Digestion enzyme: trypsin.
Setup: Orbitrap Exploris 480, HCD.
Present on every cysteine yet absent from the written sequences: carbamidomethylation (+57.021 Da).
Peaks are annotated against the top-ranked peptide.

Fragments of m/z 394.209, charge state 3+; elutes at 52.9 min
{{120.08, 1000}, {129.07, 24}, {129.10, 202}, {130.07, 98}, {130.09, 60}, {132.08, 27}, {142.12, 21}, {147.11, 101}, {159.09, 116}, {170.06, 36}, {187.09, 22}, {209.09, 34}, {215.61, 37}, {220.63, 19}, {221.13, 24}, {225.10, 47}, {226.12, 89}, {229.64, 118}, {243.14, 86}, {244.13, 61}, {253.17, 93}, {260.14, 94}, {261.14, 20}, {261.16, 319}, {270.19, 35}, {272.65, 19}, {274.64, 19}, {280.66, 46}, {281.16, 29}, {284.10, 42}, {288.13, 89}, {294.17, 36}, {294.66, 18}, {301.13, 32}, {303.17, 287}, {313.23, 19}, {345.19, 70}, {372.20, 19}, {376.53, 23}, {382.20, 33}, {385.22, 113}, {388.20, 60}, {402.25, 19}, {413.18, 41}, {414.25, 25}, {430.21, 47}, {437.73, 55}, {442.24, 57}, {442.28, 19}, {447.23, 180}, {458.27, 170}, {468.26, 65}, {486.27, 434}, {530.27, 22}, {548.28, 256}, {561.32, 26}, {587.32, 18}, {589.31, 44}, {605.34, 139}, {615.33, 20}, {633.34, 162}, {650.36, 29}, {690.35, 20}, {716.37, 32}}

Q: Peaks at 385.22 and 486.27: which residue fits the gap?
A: Taking the difference yields 101.05, in agreement with threonine (T), residue mass 101.05.

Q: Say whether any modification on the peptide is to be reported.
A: No, there is none to report.

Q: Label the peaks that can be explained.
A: 147.11 = y1, 261.16 = y2, 447.23 = y3, 548.28 = y4, 274.64 = y4(2+), 270.19 = b2, 385.22 = b3, 486.27 = b4, 633.34 = b5, 129.10 = y1-H2O, 130.09 = y1-NH3, 243.14 = y2-H2O, 244.13 = y2-NH3, 430.21 = y3-NH3, 215.61 = y3-NH3(2+), 530.27 = y4-H2O, 253.17 = b2-NH3, 468.26 = b4-H2O, 615.33 = b5-H2O, 716.37 = b6-H2O, 458.27 = a4, 605.34 = a5, 388.20 = prec-H2O(3+), 260.14 = int TW-CO, 288.13 = int TW, 301.13 = int WN, 120.08 = imm F, 159.09 = imm W

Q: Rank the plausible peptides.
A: LRDTFTWNK, probability 0.99

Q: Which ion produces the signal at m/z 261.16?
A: The annotation at m/z 261.16 is y2, which stands for the last 2 residues (NK), charge 1+.

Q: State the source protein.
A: SWI/SNF-related matrix-associated actin-dependent regulator of chromatin subfamily B member 1-A isoform X1 (LOC113503098, A0A7E5WKR5), residues 187 to 195.

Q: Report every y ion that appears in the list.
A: y1, y2, y3 and y4.

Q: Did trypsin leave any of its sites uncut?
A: The number of missed sites is 1: after R2.